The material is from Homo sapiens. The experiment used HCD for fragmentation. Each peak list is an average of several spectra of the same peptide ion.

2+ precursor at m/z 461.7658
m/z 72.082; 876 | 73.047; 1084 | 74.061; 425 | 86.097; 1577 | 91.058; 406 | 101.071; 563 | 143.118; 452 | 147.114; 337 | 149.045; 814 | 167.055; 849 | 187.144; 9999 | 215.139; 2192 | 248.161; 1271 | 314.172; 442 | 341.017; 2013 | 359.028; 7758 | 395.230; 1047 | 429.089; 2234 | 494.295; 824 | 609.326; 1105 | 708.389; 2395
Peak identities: 147.114 = y1 +K, 248.161 = y2 +T, 395.230 = y3 +F, 494.295 = y4 +V, 609.326 = y5 +D, 708.389 = y6 +V, 215.139 = b2 +TL, 74.061 = a1, 187.144 = a2, 314.172 = internal-VDV, 72.082 = V immonium, 86.097 = L/I immonium
ID: TLVDVFTK (confident, 99%)
Mods: none
Formula: C43H71N9O13
Theoretical neutral mass: 921.5171 Da
Matched intensity: 58%
Order not fixed by the main ion series: T1-L2